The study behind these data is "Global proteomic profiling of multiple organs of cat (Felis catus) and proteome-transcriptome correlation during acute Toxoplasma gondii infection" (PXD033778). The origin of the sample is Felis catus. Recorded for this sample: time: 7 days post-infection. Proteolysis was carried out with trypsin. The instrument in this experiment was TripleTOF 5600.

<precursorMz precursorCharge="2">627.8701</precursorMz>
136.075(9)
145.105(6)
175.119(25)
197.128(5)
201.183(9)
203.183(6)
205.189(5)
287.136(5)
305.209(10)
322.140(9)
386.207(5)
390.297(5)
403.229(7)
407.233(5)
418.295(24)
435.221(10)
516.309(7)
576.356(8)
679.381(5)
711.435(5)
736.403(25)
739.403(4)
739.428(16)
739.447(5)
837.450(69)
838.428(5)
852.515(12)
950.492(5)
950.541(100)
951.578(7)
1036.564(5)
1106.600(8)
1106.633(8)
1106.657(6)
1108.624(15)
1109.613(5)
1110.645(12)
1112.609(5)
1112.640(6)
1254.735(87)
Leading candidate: [iTRAQ8plex]-ITGYIVER
P(correct): 0.99
Monoisotopic mass: 1253.7286 Da
Mass error: -2.4 ppm
Cleavages seen: 7 of 7
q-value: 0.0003
Species: Felis catus
What each peak is:
175.119 y1
403.229 y3
516.309 y4
679.381 y5
736.403 y6
837.450 y7
418.295 b1
576.356 b3
739.428 b4
852.515 b5
951.578 b6
287.136 y2-NH3
386.207 y3-NH3
390.297 a1
711.435 a4
1254.735 prec
322.140 TGY internal
435.221 TGYI internal
136.075 Imm-Y